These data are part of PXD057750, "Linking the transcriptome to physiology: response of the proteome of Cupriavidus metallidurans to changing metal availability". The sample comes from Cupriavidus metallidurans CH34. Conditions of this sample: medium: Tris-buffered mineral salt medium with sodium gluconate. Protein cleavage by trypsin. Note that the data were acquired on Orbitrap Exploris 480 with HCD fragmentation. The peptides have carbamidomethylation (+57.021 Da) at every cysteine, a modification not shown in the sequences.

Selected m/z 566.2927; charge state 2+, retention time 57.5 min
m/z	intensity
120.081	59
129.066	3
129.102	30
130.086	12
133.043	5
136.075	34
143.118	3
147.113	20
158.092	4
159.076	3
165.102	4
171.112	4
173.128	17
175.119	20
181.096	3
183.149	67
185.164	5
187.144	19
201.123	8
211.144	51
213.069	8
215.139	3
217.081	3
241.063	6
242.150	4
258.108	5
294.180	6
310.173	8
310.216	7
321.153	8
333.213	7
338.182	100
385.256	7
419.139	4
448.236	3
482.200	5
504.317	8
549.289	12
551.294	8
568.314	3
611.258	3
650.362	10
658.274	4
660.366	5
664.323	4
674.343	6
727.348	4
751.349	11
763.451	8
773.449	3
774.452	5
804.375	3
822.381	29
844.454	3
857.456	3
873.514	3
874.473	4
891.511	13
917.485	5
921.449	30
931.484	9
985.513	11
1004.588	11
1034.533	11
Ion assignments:
147.11: y1
333.21: y3
448.24: y4
549.29: y5
664.32: y6
751.35: y7
822.38: y8
921.45: y9
1034.53: y10
211.14: b2
310.22: b3
129.10: y1-H2O
130.09: y1-NH3
804.38: y8-H2O
183.15: a2
419.14: int(SDTD)
Best hit: PLVASDTDSVK
Confidence: probable
Competing matches: n/a
Modified residues: none
Chemical formula: C48H82N12O19
Error: -9.8 ppm
Matched intensity: 38%
Source protein: ABC transporter, periplasmic substrate-binding protein (Rmet_1211, Q1LP29)
Position in protein: 242-252
Measured neutral mass: 1130.571 Da
Specificity: one end was not made by the enzyme
Residues the ladder does not order: S9-V10